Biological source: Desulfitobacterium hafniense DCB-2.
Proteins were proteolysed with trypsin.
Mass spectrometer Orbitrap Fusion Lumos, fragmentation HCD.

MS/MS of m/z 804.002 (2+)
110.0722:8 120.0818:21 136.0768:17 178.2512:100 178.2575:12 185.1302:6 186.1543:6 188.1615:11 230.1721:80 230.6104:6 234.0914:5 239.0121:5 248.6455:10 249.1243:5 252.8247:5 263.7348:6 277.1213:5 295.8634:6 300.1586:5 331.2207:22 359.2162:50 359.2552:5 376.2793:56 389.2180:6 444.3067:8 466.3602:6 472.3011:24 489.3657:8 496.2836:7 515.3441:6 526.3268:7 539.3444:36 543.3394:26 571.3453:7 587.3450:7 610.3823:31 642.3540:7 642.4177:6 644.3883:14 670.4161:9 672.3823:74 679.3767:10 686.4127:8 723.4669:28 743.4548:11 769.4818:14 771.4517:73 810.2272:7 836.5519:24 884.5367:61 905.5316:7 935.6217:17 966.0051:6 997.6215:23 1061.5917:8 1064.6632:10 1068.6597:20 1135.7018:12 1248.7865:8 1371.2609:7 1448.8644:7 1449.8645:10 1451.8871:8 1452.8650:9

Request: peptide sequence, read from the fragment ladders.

The precursor is at m/z 804.002, its charge is 2+, and its neutral mass is 1605.989 Da.

y ions, from the C-terminus, starting at water plus a proton (19.018):
y1 376.2793: +357.2615 = K(+229.16)
y2 539.3444: +163.0651 = Y
y3 610.3823: +71.0379 = A
y4 723.4669: +113.0846 = L/I
y5 836.5519: +113.0850 = L/I
y6 935.6217: +99.0698 = V
y7 1064.6632: +129.0415 = E
y8 1135.7018: +71.0386 = A
y9 1248.7865: +113.0847 = L/I
From the final y ion to the whole peptide (MH+): 358.21 = E with the terminal +229.16

The b ions, taken from the N-terminus, build up from a proton (1.007):
b1 359.2162: +358.2089 = E with the terminal +229.16
b2 472.3011: +113.0849 = L/I
b3 543.3394: +71.0383 = A
b4 672.3823: +129.0429 = E
b5 771.4517: +99.0694 = V
b6 884.5367: +113.0850 = L/I
b7 997.6215: +113.0848 = L/I
b8 1068.6597: +71.0382 = A
Mass difference, last b ion to MH+ minus H2O: 520.33 = possibly K(+229.16) + Y (order not shown)

The sequence assigned to this spectrum is [TMT6plex]-ELAEVLLAYK[TMT6plex], and its computed mass is 1605.975 Da. Telling L from I takes more than these masses.

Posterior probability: 99%
Assignments:
immonium Y	136.0768
internal-LA	185.1302
intact tag	230.1721
internal-AEV	300.1586
a1	331.2207
b1	359.2162
y1-NH3	359.2552
y1	376.2793
a2	444.3067
b2	472.3011
a3	515.3441
y2	539.3444
b3	543.3394
y3	610.3823
a4	644.3883
b4	672.3823
y4	723.4669
a5	743.4548
b5	771.4517
y5	836.5519
b6	884.5367
y6	935.6217
b7	997.6215
y7	1064.6632
b8	1068.6597
y8	1135.7018
y9	1248.7865